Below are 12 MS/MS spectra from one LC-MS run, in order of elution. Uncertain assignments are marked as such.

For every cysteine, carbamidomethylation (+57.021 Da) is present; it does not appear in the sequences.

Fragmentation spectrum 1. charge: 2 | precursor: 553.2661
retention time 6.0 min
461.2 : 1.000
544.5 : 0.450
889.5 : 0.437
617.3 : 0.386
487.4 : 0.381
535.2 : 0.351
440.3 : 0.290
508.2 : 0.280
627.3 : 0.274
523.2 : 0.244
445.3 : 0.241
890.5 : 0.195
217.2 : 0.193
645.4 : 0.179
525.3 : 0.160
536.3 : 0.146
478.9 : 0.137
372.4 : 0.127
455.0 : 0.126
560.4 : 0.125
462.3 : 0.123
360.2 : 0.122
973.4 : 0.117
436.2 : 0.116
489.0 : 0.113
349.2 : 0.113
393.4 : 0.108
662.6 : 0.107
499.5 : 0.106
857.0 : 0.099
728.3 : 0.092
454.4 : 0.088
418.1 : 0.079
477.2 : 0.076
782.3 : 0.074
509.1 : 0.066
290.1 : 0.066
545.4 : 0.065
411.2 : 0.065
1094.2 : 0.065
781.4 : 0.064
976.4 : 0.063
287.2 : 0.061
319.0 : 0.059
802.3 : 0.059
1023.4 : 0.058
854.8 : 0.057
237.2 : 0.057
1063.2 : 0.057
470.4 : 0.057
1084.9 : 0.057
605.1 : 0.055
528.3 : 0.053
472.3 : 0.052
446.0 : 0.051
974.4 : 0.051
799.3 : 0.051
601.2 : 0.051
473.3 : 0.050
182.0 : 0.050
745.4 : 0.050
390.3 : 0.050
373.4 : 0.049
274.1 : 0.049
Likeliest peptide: SESGQGVTARN
P(correct): 0.99
Other candidates: nothing close
Ion assignments:
b2: 217.2
y3: 360.2
y9 2+: 445.3
y4: 461.2
y4 13C: 462.3
b5-NH3: 472.3
b10 2+: 487.4
b5: 489.0
b6-H2O: 528.3
precursor-H2O 2+: 544.5
y5: 560.4
y6: 617.3
b7-H2O: 627.3
b7: 645.4
b8-H2O or y7-NH3: 728.3
y7: 745.4
b9-H2O: 799.3
y8: 802.3
y9: 889.5
y9 13C: 890.5
b10: 973.4
b10 13C: 974.4

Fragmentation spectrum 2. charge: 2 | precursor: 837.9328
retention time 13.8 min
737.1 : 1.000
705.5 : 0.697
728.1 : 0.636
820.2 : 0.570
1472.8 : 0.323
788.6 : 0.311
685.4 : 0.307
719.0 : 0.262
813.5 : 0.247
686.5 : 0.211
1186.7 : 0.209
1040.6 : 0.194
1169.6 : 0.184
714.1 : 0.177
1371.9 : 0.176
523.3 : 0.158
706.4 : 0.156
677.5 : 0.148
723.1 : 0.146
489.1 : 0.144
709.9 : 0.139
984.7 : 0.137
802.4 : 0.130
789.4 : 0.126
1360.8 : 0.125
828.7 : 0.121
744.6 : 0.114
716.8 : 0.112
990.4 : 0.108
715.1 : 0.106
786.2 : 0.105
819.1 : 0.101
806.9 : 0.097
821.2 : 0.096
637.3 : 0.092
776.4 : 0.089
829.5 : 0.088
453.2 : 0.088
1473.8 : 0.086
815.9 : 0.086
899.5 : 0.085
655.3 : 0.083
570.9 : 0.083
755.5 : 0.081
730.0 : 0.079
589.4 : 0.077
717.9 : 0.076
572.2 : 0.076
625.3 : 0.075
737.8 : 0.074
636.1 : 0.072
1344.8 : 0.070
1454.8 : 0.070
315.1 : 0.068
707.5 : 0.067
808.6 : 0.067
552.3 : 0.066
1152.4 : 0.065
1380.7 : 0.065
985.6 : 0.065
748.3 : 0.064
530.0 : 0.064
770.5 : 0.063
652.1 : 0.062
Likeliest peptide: KADSSPVKAGVETTTPS
P(correct): 0.99
Other candidates: nothing close
Ion assignments:
b3: 315.1
b5: 489.1
y13 2+: 637.3
b7: 685.4
b15-H2O 2+: 728.1
b15 2+: 737.1
b8: 813.5
y10: 990.4
b11: 1040.6
b12: 1169.6
y12: 1186.7
y14: 1360.8
b15-H2O: 1454.8
b15: 1472.8
b15 13C: 1473.8

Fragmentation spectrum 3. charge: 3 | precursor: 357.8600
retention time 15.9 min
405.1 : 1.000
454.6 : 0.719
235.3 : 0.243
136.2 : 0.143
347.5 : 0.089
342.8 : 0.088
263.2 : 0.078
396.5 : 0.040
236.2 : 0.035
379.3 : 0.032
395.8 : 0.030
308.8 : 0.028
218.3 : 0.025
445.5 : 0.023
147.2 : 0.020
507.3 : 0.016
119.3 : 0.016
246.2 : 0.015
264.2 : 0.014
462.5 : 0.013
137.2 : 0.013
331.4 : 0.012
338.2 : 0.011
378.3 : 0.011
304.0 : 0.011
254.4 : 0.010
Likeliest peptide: YVDSVKGRF selected as M+1
P(correct): 0.99
Other candidates: nothing close
Ion assignments:
imm. Y: 136.2
a2: 235.3
b2: 263.2
y6 2+: 347.5
y3: 379.3
y7-H2O 2+: 395.8
y7 2+: 405.1
y8 2+: 454.6

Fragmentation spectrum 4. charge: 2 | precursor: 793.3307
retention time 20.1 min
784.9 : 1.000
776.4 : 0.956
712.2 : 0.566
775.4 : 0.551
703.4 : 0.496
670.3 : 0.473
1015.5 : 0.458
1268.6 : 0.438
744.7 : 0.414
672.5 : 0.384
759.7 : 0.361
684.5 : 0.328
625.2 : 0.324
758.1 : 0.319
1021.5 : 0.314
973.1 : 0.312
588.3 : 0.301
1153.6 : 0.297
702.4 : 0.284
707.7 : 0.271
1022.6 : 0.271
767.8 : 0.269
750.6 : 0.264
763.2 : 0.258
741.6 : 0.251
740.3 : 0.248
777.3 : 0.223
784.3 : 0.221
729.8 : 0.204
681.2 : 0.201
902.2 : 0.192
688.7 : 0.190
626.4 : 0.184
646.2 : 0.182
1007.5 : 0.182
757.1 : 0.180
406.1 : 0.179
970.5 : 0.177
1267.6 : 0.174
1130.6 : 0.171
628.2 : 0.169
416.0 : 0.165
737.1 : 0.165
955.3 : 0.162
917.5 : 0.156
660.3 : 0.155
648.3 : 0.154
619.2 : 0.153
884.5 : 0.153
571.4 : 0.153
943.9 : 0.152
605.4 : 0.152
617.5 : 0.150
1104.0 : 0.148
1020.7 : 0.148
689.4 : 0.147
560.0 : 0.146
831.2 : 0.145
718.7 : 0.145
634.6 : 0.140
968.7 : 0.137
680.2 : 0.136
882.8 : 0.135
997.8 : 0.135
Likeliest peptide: SCSVMHEALHN(deam)HY
P(correct): 0.85
Other candidates: anything else (0.15)
Ion assignments:
y4: 571.4
y11 2+: 670.3
y5: 684.5
b6: 702.4
precursor-H2O 2+: 784.3
y7: 884.5
b9: 1015.5
y8: 1021.5
b11: 1267.6

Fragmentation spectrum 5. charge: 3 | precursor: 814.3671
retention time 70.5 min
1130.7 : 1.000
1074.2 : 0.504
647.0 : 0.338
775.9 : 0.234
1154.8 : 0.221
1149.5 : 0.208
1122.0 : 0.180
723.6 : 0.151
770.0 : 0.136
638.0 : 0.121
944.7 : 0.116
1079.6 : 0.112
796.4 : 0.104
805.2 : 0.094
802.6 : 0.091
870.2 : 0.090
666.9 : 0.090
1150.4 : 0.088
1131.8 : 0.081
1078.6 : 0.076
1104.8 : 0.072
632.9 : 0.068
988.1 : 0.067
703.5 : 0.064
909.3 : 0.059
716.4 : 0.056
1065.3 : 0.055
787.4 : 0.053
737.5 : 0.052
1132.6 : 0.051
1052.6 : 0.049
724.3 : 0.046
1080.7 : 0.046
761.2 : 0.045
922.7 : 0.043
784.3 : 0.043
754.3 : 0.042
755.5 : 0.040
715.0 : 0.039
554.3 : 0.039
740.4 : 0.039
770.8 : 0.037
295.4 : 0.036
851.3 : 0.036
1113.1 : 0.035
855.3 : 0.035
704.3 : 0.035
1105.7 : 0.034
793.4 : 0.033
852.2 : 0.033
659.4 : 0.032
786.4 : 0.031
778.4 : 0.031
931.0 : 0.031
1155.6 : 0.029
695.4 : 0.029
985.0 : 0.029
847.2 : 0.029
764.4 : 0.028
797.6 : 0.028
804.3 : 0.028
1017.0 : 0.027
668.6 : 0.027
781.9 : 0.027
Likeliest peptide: SESGQN(deam)VTARNFPPSQDASGDLY
P(correct): 0.60
Other candidates: SESGQ(deam)NVTARNFPPSQDASGDLY (0.30)
The doubt is over which residue is modified.
Ion assignments under the best match:
y5: 554.3
b12-H2O 2+: 638.0
b12 2+: 647.0
b13 2+: 695.4
y7: 740.4
b8-H2O: 786.4
b8: 804.3
y16 2+: 870.2
b18 2+: 944.7
b19 2+: 988.1
y10: 1052.6
b21 2+: 1074.2
y21 2+: 1113.1
b22 2+: 1130.7
y11: 1149.5
y11 13C: 1150.4

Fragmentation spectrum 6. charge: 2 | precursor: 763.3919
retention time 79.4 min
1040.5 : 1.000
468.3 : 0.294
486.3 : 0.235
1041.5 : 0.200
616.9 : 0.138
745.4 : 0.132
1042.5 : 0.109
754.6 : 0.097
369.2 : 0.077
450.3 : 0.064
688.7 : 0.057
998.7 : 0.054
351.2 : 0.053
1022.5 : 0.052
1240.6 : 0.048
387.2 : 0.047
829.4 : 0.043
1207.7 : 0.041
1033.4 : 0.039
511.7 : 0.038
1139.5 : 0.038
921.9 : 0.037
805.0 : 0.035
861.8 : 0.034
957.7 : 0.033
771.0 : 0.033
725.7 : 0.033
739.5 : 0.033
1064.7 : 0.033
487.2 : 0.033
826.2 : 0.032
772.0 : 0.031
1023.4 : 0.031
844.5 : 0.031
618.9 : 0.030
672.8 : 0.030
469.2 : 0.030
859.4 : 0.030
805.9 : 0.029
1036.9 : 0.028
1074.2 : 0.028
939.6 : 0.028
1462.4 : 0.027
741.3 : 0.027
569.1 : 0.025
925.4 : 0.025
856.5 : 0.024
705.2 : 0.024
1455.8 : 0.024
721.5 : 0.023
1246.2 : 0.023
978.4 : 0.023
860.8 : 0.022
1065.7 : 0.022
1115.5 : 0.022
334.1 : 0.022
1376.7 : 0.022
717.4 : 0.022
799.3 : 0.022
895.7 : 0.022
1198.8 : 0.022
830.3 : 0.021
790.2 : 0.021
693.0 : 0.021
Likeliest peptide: SVVTVPSSSLGTQTY
P(correct): 0.99
Other candidates: nothing close
Ion assignments:
b4-H2O: 369.2
b4: 387.2
b5-H2O: 468.3
b5-H2O 13C: 469.2
b5: 486.3
b5 13C: 487.2
y5: 569.1
b8-H2O: 739.5
precursor-H2O 2+: 754.6
b9: 844.5
y8: 856.5
y9-H2O: 925.4
y10-H2O: 1022.5
y10: 1040.5
y10 13C: 1041.5
b12: 1115.5
y11: 1139.5
y12: 1240.6

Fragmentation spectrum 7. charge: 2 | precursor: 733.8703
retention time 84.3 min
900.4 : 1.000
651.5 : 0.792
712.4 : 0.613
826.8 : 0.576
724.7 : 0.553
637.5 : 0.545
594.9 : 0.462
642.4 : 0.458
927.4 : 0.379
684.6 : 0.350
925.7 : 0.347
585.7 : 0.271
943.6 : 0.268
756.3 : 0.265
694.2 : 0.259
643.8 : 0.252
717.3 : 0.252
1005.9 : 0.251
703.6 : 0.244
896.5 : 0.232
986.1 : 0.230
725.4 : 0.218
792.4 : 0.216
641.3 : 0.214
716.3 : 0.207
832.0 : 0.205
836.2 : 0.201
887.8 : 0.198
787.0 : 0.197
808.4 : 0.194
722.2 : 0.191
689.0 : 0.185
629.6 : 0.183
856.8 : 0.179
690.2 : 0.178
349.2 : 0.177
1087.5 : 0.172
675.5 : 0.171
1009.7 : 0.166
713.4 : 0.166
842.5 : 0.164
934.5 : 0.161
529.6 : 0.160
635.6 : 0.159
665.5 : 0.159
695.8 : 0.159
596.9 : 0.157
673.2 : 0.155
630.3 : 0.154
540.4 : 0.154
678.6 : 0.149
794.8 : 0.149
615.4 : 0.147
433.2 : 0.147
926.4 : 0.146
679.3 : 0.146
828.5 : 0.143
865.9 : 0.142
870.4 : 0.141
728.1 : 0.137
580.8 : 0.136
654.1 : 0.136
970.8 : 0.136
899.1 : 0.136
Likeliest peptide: LGGEDVRVTCTLF
P(correct): 0.98
Other candidates: nothing close
Ion assignments:
y4: 540.4
b11 2+: 594.9
y5: 641.3
b12 2+: 651.5
precursor-H2O 2+: 724.7
b8-H2O: 808.4
y7: 896.5
b9: 927.4
b10: 1087.5

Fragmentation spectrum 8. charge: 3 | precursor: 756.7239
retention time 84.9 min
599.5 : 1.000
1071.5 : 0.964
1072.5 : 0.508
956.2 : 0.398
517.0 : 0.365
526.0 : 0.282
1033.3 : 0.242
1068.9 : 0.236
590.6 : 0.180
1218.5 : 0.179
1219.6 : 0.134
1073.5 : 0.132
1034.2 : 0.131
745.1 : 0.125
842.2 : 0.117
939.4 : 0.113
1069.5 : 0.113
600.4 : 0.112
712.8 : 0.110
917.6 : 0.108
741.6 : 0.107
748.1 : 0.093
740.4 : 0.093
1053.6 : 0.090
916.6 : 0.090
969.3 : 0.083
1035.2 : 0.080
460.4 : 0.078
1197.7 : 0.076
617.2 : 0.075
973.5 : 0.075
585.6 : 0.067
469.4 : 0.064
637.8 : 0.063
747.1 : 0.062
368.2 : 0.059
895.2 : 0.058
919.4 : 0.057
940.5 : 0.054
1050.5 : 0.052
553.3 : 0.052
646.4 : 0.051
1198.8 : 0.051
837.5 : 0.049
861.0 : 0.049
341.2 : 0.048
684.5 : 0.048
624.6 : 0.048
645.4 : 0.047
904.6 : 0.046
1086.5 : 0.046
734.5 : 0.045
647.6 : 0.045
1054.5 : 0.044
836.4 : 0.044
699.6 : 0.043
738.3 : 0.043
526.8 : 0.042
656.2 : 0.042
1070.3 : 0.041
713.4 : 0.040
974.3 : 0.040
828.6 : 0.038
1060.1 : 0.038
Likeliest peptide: GQPKAAPSVTLFPPSSEELQAN
P(correct): 0.90
Other candidates: nothing close
Ion assignments:
b10 2+: 469.4
b11-H2O 2+: 517.0
b11 2+: 526.0
b6: 553.3
b12-H2O 2+: 590.6
b12 2+: 599.5
b9: 836.4
b10-H2O: 919.4
b19 2+: 969.3
b20 2+ or y20-H2O 2+: 1033.3
b11: 1050.5
y10-H2O: 1053.6
b21 2+: 1068.9
y10: 1071.5
y10 13C: 1072.5
b12: 1197.7
b12 13C: 1198.8
y11: 1218.5
y11 13C: 1219.6

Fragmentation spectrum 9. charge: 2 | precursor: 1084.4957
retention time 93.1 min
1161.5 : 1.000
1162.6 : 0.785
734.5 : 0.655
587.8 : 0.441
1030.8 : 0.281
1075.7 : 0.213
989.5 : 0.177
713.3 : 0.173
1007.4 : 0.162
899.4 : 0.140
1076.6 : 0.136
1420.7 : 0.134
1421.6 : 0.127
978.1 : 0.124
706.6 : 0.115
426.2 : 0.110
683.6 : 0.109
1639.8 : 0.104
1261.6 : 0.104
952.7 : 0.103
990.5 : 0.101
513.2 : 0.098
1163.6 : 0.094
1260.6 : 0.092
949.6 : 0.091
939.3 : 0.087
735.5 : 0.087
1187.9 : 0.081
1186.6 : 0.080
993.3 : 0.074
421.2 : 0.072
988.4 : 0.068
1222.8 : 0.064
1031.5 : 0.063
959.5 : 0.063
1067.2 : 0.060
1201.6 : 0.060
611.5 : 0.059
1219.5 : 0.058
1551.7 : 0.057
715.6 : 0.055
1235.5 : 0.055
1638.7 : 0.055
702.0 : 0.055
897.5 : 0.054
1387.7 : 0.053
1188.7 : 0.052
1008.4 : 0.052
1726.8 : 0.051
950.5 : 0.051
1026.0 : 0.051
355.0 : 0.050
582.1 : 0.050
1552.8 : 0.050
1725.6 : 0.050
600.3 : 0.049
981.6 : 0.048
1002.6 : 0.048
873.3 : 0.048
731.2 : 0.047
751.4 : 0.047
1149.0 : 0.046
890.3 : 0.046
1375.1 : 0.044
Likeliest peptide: QQ(deam)NASSMCVPDQDTAIRVF
P(correct): 0.50
Other candidates: QQN(deam)ASSMCVPDQDTAIRVF (0.45)
The doubt is over which residue is modified.
Ion assignments under the best match:
b3-NH3: 355.0
y3: 421.2
b4-NH3: 426.2
b5-NH3: 513.2
b6-NH3: 600.3
y6: 706.6
b7-NH3: 731.2
b8-H2O: 890.3
y16 2+: 899.4
y8: 949.6
y8 13C: 950.5
b9-H2O: 989.5
b9-H2O 13C: 990.5
b9: 1007.4
b9 13C: 1008.4
precursor-H2O 2+: 1075.7
y10: 1161.5
y10 13C: 1162.6
b11-H2O: 1201.6
b11: 1219.5
y11: 1260.6
y12: 1420.7
y12 13C: 1421.6
y13: 1551.7
y13 13C: 1552.8
y14: 1638.7
y15: 1725.6
y15 13C: 1726.8

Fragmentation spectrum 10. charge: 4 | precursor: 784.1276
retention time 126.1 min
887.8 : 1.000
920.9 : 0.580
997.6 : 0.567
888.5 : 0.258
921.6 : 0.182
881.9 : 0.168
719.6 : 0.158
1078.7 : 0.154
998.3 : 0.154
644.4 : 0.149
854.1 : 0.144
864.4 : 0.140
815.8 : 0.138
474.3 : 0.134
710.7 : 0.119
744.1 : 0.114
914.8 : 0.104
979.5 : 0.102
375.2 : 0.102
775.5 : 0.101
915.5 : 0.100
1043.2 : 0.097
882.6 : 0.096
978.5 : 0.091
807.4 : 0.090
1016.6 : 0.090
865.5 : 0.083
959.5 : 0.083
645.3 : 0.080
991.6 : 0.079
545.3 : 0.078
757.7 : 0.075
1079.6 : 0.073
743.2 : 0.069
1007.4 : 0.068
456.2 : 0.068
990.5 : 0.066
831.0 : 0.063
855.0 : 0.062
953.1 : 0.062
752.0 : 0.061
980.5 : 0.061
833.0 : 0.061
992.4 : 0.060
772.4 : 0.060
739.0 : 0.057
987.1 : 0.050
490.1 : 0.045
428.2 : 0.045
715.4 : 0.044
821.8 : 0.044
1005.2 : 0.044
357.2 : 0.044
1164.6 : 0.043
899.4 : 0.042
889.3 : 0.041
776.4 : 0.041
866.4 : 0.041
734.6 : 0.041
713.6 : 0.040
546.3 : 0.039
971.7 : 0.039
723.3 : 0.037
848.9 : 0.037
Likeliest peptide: SGN(deam)DVTDISDDRFPKPPEIANGYVEHLF
P(correct): 0.90
Other candidates: nothing close
Ion assignments:
b4-H2O: 357.2
b4: 375.2
b5-H2O: 456.2
b5: 474.3
y4: 545.3
y5: 644.4
y5 13C: 645.3
y18 3+: 710.7
b20 3+: 719.6
y6: 807.4
y21 3+ or b15-H2O 2+: 815.8
y22 3+: 854.1
y7: 864.4
y7 13C: 865.5
y23 3+: 887.8
y8: 978.5
y26 3+: 997.6
b19 2+: 1043.2
b20 2+: 1078.7

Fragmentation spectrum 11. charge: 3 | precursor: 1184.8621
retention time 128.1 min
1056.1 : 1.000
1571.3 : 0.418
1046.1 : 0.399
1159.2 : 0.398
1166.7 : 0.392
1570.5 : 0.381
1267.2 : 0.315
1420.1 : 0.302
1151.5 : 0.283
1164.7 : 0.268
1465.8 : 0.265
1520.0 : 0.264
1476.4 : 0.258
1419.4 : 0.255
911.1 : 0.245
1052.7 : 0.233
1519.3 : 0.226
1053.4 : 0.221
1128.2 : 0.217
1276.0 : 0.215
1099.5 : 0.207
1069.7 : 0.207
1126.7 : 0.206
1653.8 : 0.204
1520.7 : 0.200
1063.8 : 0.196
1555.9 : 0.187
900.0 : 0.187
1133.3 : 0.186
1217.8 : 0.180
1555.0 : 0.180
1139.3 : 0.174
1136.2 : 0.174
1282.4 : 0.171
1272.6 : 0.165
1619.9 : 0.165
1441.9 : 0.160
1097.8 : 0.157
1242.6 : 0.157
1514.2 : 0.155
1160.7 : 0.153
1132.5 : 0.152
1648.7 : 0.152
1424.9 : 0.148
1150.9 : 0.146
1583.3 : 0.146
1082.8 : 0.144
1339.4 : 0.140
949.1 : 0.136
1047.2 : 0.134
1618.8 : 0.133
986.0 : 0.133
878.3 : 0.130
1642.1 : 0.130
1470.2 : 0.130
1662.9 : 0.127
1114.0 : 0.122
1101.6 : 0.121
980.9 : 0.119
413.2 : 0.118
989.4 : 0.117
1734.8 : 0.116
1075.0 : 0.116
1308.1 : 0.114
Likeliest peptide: SAVGEASICEDDWN(deam)SGERFTCTVTHTDLPSPL
P(correct): 0.45
Other candidates: SAVGEASICEDDWNSGERFTCTVTHTDLPSPL selected as M+1 (0.20); anything else (0.35)
Deamidation and a 13C precursor both add about 1 Da.
Ion assignments under the best match:
y4: 413.2
b19 2+: 1056.1
y29 3+: 1099.5
y30 3+: 1132.5
y21 2+: 1217.8
y13: 1441.9
y25 2+: 1476.4
b27 2+: 1514.2
y26 2+: 1520.0
b28 2+: 1570.5
y28 2+: 1619.9
y29 2+: 1648.7
b30-H2O 2+: 1653.8
b30 2+: 1662.9

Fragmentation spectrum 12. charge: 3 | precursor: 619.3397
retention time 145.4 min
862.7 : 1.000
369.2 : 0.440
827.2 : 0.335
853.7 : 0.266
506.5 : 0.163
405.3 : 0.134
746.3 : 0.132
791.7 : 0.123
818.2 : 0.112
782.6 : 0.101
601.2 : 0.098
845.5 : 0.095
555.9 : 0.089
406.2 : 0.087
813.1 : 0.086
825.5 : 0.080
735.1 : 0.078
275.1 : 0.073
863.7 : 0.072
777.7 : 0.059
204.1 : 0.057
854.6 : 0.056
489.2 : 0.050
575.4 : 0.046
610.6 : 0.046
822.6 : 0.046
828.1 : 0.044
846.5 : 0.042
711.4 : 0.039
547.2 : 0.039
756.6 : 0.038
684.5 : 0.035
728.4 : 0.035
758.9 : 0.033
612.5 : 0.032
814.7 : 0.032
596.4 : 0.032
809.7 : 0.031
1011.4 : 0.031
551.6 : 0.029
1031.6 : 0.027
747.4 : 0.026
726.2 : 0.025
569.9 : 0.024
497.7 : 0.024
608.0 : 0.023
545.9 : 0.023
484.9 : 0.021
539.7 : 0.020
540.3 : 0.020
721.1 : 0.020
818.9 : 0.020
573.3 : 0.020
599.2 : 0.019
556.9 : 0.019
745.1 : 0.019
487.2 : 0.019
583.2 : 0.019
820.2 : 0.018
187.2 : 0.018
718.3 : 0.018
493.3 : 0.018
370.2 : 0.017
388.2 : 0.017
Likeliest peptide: ARVTALVNWVQQ(deam)TLAAN
P(correct): 0.55
Other candidates: ARVTALVNWVQ(deam)QTLAAN (0.45)
The doubt is over which residue is modified.
Ion assignments under the best match:
y2: 204.1
y3: 275.1
y4: 388.2
y5: 489.2
b9 2+: 506.5
b10 2+: 555.9
y6-NH3: 601.2
b6: 612.5
b12 2+: 684.5
b7: 711.4
y7-H2O: 728.4
b13 2+: 735.1
y7: 746.3
y7 13C: 747.4
b14-H2O 2+: 782.6
b14 2+: 791.7
b15-H2O 2+: 818.2
b8: 825.5
b15 2+: 827.2
y8: 845.5
y8 13C: 846.5
b16-H2O 2+: 853.7
b16 2+: 862.7
y9: 1031.6

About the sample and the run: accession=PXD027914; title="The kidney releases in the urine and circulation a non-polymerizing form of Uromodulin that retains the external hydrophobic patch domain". This sample is of Homo sapiens origin. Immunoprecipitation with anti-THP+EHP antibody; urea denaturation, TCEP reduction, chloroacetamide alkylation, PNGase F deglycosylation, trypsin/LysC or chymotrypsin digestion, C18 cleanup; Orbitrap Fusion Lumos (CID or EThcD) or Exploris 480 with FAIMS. Sample conditions: method: Orbitrap Fusion Lumos, chymotrypsin digest, CID. Peptides were produced with chymotrypsin as the protease. Peptide fragmentation: CID. Fragments were measured at unit resolution, so match them within 0.5 m/z.